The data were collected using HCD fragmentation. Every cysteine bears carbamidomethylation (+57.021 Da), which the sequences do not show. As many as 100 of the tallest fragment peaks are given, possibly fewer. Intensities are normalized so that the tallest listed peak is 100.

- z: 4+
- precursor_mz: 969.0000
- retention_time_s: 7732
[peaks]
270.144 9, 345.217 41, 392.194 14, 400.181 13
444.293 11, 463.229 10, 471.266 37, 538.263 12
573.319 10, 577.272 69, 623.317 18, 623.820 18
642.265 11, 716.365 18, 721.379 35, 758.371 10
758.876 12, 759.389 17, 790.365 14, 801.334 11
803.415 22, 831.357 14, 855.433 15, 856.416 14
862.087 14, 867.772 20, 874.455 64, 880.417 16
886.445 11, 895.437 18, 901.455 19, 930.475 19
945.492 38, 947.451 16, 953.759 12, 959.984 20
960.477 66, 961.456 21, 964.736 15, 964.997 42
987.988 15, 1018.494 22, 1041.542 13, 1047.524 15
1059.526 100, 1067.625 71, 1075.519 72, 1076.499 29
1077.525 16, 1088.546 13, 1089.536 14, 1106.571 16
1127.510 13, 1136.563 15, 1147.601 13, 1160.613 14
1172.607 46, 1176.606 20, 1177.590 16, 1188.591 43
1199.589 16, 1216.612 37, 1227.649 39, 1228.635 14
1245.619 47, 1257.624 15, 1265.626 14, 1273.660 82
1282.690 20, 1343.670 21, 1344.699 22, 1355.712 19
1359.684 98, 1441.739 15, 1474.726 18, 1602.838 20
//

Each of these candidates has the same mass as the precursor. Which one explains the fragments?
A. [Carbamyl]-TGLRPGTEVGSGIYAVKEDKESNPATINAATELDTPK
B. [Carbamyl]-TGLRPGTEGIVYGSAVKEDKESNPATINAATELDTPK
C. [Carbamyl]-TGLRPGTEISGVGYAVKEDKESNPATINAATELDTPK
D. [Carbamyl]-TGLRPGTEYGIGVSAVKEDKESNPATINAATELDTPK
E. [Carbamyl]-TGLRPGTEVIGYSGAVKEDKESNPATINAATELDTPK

D fits best. For the b and y ions, the match counts are 18 for A, 17 for B, 17 for C, 23 for D and 17 for E.

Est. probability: 90%
Marked peaks:
270.144 int PAT
345.217 y3+
471.266 b4+
538.263 b10++
573.319 y5+
623.317 b12++
623.820 b12++ 13C
716.365 b14++
721.379 y14++
803.415 y7+
855.433 b8+
874.455 y8+
886.445 y17++
945.492 y9+
964.736 prec-NH3++++
1018.494 b9+
1041.542 y10-H2O+
1047.524 a10+
1059.526 y10+
1075.519 b10+
1136.563 y21++
1172.607 y11+
1177.590 y22-NH3++
1188.591 b11+
1216.612 b23++
1245.619 b12+
1273.660 y12+
1344.699 b13+
1441.739 y14+